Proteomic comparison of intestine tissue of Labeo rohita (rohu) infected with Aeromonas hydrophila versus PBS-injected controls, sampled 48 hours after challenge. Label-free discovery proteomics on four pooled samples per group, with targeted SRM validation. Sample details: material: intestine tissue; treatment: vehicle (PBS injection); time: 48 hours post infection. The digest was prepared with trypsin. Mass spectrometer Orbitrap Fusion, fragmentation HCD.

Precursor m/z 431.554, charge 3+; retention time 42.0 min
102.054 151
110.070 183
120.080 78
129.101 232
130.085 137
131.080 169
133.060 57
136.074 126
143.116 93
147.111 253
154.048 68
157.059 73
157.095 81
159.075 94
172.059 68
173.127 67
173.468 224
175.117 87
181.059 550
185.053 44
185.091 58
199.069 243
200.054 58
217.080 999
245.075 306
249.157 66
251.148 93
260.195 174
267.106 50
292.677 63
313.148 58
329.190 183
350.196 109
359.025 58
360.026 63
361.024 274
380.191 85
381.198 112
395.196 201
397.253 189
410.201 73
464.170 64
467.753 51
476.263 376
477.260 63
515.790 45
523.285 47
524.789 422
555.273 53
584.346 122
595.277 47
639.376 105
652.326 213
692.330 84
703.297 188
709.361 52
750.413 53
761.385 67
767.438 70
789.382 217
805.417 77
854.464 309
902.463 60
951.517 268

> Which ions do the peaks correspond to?
147.111 y1; 260.195 y2; 397.253 y3; 639.376 y5; 767.438 y6; 854.464 y7; 951.517 y8; 476.263 y8^2+; 524.789 y9^2+; 350.196 y9^3+; 245.075 b2; 129.101 y1-18; 130.085 y1-17; 750.413 y6-17; 467.753 y8-17^2+; 217.080 a2; 157.095 internal PS-28; 185.091 internal PS; 251.148 internal HL; 267.106 internal EH; 313.148 internal PSQ; 380.191 internal LEH; 410.201 internal PPSQ; 523.285 internal PPSQL; 555.273 internal PSQLE; 652.326 internal PPSQLE; 692.330 internal PSQLEH; 102.054 immonium E; 110.070 immonium H

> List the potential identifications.
1. DEPPSQLEHLK 0.99